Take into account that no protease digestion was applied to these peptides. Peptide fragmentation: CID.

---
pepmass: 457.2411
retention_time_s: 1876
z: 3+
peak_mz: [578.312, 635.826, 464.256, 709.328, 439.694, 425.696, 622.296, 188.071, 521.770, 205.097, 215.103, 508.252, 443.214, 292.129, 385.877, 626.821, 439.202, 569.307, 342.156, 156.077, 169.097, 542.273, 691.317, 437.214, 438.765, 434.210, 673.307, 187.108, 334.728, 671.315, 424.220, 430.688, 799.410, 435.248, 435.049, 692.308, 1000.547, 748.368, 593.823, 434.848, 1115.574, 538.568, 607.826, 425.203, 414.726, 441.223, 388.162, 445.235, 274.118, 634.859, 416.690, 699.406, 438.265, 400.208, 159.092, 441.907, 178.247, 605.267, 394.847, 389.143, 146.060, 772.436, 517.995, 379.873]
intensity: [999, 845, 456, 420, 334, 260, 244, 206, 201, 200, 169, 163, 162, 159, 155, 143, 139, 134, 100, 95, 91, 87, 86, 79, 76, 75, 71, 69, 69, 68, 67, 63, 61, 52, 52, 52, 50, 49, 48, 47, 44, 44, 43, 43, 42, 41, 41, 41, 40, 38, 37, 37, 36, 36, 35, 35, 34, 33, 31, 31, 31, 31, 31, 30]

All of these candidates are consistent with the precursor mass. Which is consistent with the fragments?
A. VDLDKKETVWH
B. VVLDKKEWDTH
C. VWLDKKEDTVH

A - VDLDKKETVWH. b and y ions matched in the spectrum: 16 for A, 3 for B and 4 for C.

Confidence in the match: firm
Identified fragments:
y(1)	156.077
Imm-W	159.092
a(2)	187.108
b(2)	215.103
y(2)	342.156
y(9)^3+	385.877
y(6)^2+	400.208
b(7)^2+	414.726
y(10)^3+	424.220
b(4)-H2O	425.203
y(3)	441.223
b(4)	443.214
y(7)^2+	464.256
y(8)^2+	521.770
y(4)	542.273
y(9)-H2O^2+	569.307
y(9)^2+	578.312
b(10)^2+	607.826
y(10)-H2O^2+	626.821
y(10)^2+	635.826
y(5)	671.315
b(6)	699.406
y(6)	799.410